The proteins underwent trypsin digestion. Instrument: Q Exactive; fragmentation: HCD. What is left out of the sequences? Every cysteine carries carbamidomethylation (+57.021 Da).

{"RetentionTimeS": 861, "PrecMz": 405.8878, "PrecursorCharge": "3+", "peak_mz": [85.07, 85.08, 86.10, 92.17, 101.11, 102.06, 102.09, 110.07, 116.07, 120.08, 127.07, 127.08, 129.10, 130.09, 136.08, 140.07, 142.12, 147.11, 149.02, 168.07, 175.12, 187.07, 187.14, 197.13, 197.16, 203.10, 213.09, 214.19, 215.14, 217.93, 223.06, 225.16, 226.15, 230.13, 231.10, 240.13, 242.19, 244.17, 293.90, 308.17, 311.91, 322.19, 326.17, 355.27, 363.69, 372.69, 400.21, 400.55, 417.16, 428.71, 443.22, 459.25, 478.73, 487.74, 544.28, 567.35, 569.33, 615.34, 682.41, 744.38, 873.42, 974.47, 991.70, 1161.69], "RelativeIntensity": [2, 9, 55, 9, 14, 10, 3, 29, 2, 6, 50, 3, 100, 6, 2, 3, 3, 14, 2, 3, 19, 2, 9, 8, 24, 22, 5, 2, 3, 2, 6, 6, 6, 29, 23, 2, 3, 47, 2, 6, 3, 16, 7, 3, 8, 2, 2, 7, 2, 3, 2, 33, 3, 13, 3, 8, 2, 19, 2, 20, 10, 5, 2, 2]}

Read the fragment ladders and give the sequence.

The precursor sits at m/z 405.8878 with charge 3+, so the neutral mass is 1214.642 Da.

y series, read from the C-terminus, beginning at water plus a proton (19.018):
y1 175.12: +156.10 = R
y2 322.19: +147.07 = F
y3 459.25: +137.06 = H
y? 615.34: +156.09 = a gap that fits R, or G + V (order open)
y? 744.38: +129.04 = E
y? 873.42: +129.04 = E
y? 974.47: +101.05 = T
Gap between the last y ion and the whole peptide (MH+): 241.18 = a gap that fits K + L/I (order open)

Partial sequence: <241.18>TEE<156.09>HFR.

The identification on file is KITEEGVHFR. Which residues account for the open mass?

KI accounts for the 241.18 gap (calc. 241.179).
GV accounts for the 156.09 gap (calc. 156.090).
Peptide mass: 1214.641 Da (calculated).

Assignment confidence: 99%
Peaks accounted for:
  175.12 y_1
  322.19 y_2
  459.25 y_3
  230.13 y_3²⁺
  615.34 y_5
  308.17 y_5²⁺
  744.38 y_6
  372.69 y_6²⁺
  873.42 y_7
  974.47 y_8
  487.74 y_8²⁺
  544.28 y_9²⁺
  242.19 b_2
  363.69 y_6-H2O²⁺
  478.73 y_8-H2O²⁺
  225.16 b_2-NH3
  101.11 a_1
  214.19 a_2
  400.21 precursor-NH3³⁺
  187.07 int. EG
  187.14 int. IT-CO
  197.13 int. IT-H2O
  203.10 int. TE-CO
  213.09 int. TE-H2O
  215.14 int. IT
  231.10 int. TE
  417.16 int. TEEG
  86.10 immonium L/I
  102.06 immonium E
  110.07 immonium H
  120.08 immonium F
Probable co-eluting peptide: KILPDPK, charge 2, m/z 405.76; its peaks: y_1 147.11, y_2 244.17, b_3 355.27, b_5 567.35, y_5 569.33, y_6 682.41